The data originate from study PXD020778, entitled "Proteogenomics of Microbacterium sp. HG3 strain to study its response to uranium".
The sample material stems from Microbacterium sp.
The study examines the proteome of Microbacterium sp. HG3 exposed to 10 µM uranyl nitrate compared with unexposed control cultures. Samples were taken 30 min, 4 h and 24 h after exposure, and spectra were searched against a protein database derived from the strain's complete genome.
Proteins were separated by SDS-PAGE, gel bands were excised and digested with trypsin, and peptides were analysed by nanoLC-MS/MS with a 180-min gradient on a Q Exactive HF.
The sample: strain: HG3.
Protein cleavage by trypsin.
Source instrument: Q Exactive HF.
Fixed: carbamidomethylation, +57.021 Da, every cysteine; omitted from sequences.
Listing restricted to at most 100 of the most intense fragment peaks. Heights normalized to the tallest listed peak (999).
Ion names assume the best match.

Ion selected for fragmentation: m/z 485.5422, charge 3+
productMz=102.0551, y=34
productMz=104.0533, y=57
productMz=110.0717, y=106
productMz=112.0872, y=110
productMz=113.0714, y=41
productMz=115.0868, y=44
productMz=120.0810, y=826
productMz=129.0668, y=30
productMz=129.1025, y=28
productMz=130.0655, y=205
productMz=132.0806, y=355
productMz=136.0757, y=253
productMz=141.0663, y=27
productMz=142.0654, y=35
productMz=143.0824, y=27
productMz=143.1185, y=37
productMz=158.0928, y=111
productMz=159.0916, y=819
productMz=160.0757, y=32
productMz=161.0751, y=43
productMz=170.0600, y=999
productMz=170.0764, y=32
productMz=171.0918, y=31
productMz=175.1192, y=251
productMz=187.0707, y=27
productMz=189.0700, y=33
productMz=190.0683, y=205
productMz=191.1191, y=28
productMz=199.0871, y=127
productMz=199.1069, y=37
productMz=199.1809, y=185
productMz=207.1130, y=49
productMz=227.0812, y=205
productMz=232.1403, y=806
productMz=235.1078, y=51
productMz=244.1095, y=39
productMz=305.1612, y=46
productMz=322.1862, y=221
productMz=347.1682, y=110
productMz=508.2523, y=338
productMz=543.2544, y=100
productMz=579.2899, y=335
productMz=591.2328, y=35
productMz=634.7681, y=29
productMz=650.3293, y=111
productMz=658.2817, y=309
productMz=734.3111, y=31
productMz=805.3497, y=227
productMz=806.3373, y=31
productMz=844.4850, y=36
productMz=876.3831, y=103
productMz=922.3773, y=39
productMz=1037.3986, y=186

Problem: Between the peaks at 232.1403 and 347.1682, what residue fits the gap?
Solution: The two peaks differ by 115.0279; this matches aspartate (D), residue mass 115.0269.

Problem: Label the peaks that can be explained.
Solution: y1 +R at 175.1192, y2 +G at 232.1403, y3 +D at 347.1682, y5 +ED at 591.2328, y11^2+ at 634.7681, b2 +WG at 244.1095, y1-17 at 158.0928, E immonium at 102.0551, M immonium at 104.0533, R-17 immonium at 112.0872, F immonium at 120.0810, W immonium at 159.0916

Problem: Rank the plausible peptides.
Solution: WGMDFAREDDGR, probability 0.99
Further peaks fit a co-eluting peptide: DGDRVDFAAGEFR/3 at m/z 485.56, with y2 at 322.1862, y4 at 508.2523, b5 at 543.2544, y5 at 579.2899, y6 at 650.3293, b6 at 658.2817, b7 at 805.3497, b8 at 876.3831